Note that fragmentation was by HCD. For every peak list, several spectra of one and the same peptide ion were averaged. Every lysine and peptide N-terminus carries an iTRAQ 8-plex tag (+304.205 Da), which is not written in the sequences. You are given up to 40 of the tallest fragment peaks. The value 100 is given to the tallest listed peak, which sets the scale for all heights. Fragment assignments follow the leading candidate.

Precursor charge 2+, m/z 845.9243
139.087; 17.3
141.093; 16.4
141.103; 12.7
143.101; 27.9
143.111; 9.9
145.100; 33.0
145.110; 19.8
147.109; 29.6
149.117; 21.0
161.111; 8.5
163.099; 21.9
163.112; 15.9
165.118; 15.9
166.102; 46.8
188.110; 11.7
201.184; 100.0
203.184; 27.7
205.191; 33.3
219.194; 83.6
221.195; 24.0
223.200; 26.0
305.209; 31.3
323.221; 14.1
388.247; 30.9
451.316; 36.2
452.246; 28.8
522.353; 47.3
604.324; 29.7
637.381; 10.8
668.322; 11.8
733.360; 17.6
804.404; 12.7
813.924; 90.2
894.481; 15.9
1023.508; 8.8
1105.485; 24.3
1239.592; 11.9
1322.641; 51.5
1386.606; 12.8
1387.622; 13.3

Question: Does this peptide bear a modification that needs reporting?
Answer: Yes, report oxidation on M1.

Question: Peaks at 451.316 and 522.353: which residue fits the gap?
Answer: The difference is 71.037, which corresponds to alanine (A), residue mass 71.037.

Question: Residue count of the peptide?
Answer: It contains 10 residues.

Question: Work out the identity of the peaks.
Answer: 451.316 y1 +K, 522.353 y2 +A, 637.381 y3 +D, 894.481 y6 +AGE, 1239.592 y9 +TDE, 452.246 b1 +M(+15.99), 668.322 b3 +TD, 604.324 b3-CH4SO, 733.360 b4-CH4SO, 804.404 b5-CH4SO, 1105.485 b8-CH4SO, 813.924 precursor-CH4SO(2+), 305.209 cleaved tag

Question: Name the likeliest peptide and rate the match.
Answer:
1. M(+15.99)TDEAGEDAK (high, 99%)

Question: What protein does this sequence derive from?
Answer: Inorganic pyrophosphatase (ppa, P0A7A9), residues 96 to 105.